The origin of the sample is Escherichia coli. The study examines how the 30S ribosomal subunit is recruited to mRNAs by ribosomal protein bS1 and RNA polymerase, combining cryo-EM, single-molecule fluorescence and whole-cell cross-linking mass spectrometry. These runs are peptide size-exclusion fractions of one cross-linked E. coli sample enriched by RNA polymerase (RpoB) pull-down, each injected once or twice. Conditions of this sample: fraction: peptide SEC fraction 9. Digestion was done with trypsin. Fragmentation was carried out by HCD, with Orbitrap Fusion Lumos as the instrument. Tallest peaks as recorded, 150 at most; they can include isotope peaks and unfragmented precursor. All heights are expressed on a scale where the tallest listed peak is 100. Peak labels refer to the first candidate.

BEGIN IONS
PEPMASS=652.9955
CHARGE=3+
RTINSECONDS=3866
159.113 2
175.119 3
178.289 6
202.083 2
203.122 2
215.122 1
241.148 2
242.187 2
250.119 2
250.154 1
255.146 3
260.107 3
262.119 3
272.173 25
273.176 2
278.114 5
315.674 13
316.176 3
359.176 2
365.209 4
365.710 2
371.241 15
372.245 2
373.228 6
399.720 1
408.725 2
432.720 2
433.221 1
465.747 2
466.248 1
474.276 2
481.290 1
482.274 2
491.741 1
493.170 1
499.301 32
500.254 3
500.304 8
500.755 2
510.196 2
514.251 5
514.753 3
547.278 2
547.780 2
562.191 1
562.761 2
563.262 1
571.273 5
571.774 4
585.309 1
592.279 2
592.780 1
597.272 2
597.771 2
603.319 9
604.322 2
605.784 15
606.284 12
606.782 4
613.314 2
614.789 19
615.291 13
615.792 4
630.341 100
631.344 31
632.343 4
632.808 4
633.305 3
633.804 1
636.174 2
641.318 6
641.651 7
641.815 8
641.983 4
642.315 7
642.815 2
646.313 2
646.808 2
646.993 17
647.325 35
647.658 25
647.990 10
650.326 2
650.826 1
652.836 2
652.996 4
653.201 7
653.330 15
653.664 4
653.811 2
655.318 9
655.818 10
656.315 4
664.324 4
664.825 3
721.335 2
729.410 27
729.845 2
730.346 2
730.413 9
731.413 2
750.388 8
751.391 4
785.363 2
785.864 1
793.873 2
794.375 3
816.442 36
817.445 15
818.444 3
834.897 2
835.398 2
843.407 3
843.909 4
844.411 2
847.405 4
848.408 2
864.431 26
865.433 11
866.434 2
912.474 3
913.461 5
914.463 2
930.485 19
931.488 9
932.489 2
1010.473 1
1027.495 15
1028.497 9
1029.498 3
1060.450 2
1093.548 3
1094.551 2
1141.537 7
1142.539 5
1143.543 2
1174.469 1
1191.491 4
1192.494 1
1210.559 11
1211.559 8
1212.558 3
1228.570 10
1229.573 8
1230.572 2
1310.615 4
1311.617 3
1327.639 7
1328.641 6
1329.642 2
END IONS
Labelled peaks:
m/z 175.119: y1+
m/z 272.173: y2+
m/z 371.241: y3+
m/z 499.301: y4+
m/z 250.154: y4++
m/z 630.341: y5+
m/z 315.674: y5++
m/z 729.410: y6+
m/z 365.209: y6++
m/z 816.442: y7+
m/z 408.725: y7++
m/z 930.485: y8+
m/z 465.747: y8++
m/z 1093.548: y9+
m/z 547.278: y9++
m/z 242.187: b2+
m/z 373.228: b3+
m/z 474.276: b4+
m/z 603.319: b5+
m/z 750.388: b6+
m/z 864.431: b7+
m/z 432.720: b7++
m/z 1027.495: b8+
m/z 514.251: b8++
m/z 1141.537: b9+
m/z 571.273: b9++
m/z 1228.570: b10+
m/z 614.789: b10++
m/z 1327.639: b11+
m/z 664.324: b11++
m/z 729.845: b12++
m/z 793.873: b13++
m/z 843.407: b14++
m/z 255.146: y2-NH3+
m/z 481.290: y4-H2O+
m/z 482.274: y4-NH3+
m/z 613.314: y5-NH3+
m/z 399.720: y7-H2O++
m/z 912.474: y8-H2O+
m/z 913.461: y8-NH3+
m/z 585.309: b5-H2O+
m/z 847.405: b7-NH3+
m/z 1010.473: b8-NH3+
m/z 562.761: b9-NH3++
m/z 1210.559: b10-H2O+
m/z 605.784: b10-H2O++
m/z 1310.615: b11-NH3+
m/z 655.318: b11-H2O++
m/z 721.335: b12-NH3++
m/z 785.363: b13-NH3++
m/z 834.897: b14-NH3++
m/z 646.993: precursor-H2O+++
m/z 647.325: precursor-NH3+++
m/z 652.996: precursor+++
m/z 202.083: int NS
m/z 250.119: int NY-CO
m/z 260.107: int MQ
m/z 262.119: int FN
m/z 278.114: int NY
m/z 359.176: int VMQ
m/z 273.176: y2+ 13C
m/z 316.176: y5++ 13C
m/z 365.710: y6++ 13C
m/z 372.245: y3+ 13C
m/z 433.221: b7++ 13C
m/z 466.248: y8++ 13C
m/z 500.304: y4+ 13C
m/z 514.753: b8++ 13C
m/z 547.780: y9++ 13C
m/z 563.262: b9-NH3++ 13C
m/z 571.774: b9++ 13C
m/z 604.322: b5+ 13C
m/z 606.284: b10-H2O++ 13C
m/z 606.782: b10-H2O++ 13C2
m/z 615.291: b10++ 13C
m/z 615.792: b10++ 13C2
m/z 631.344: y5+ 13C
m/z 632.343: y5+ 13C2
m/z 647.658: precursor-NH3+++ 13C
m/z 647.990: precursor-NH3+++ 13C2
m/z 655.818: b11-H2O++ 13C
m/z 656.315: b11-H2O++ 13C2
m/z 664.825: b11++ 13C
m/z 730.346: b12++ 13C
m/z 730.413: y6+ 13C
m/z 731.413: y6+ 13C2
m/z 751.391: b6+ 13C
m/z 785.864: b13-NH3++ 13C
m/z 794.375: b13++ 13C
m/z 817.445: y7+ 13C
m/z 818.444: y7+ 13C2
m/z 835.398: b14-NH3++ 13C
m/z 843.909: b14++ 13C
m/z 844.411: b14++ 13C2
m/z 848.408: b7-NH3+ 13C
m/z 865.433: b7+ 13C
m/z 866.434: b7+ 13C2
m/z 914.463: y8-NH3+ 13C
m/z 931.488: y8+ 13C
m/z 932.489: y8+ 13C2
m/z 1028.497: b8+ 13C
m/z 1029.498: b8+ 13C2
m/z 1094.551: y9+ 13C
m/z 1142.539: b9+ 13C
m/z 1143.543: b9+ 13C2
m/z 1211.559: b10-H2O+ 13C
m/z 1212.558: b10-H2O+ 13C2
m/z 1229.573: b10+ 13C
m/z 1230.572: b10+ 13C2
m/z 1311.617: b11-NH3+ 13C
m/z 1328.641: b11+ 13C
m/z 1329.642: b11+ 13C2
Peptide: KLMTEFNYNSVMQVPR 99%
PTMs: none
Molecular formula: C86H137N23O25S2
Theoretical neutral mass: 1955.9597 Da
Error: +2.5 ppm
Share of listed intensity explained: 87%
Bonds covered: 14 of 15
Taxon: Escherichia coli